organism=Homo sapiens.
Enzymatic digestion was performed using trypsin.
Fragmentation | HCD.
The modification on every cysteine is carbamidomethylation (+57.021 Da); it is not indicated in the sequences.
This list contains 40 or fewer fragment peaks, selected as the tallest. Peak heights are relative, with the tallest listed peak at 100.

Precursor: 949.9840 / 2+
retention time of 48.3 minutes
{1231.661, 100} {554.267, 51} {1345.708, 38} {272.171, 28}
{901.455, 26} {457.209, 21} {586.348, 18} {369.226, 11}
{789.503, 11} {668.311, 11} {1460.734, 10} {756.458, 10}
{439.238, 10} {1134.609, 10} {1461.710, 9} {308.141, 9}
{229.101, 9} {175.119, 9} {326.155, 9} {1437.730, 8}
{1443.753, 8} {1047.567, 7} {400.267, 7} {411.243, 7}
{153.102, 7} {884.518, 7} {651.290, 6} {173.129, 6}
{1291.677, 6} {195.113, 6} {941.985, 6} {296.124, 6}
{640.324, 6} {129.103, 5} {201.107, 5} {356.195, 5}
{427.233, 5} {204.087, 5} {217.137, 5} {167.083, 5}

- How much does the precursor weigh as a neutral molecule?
  (m/z − 1.00728) × 2 = 1897.953 Da.

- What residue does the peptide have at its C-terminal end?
  It is arginine (R).

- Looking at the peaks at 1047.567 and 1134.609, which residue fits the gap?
  A gap of 87.042 fits serine (S), residue mass 87.032.

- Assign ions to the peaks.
  y1 +R	175.12
y2 +P	272.17
y3 +K	400.27
y4 +W	586.35
y6 +GI	756.46
y7 +Q	884.52
y8 +Y	1047.57
y9 +S	1134.61
y10 +P	1231.66
y11 +N	1345.71
y12 +D	1460.73
y15²⁺ +PMI	901.46
b2 +PP	195.11
b3 +M	326.16
b4 +I	439.24
b5 +D	554.27
b6 +N	668.31
b3-H2O	308.14
b6-NH3	651.29
a4	411.24
int(PM-CO)	201.11
int(PM)	229.10

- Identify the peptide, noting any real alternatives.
  PPMIDNPSYQGIWKPR
Assignment confidence: 0.99

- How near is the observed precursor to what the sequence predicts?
  That is an error of +1.3 ppm, since the calculated m/z is 949.9827.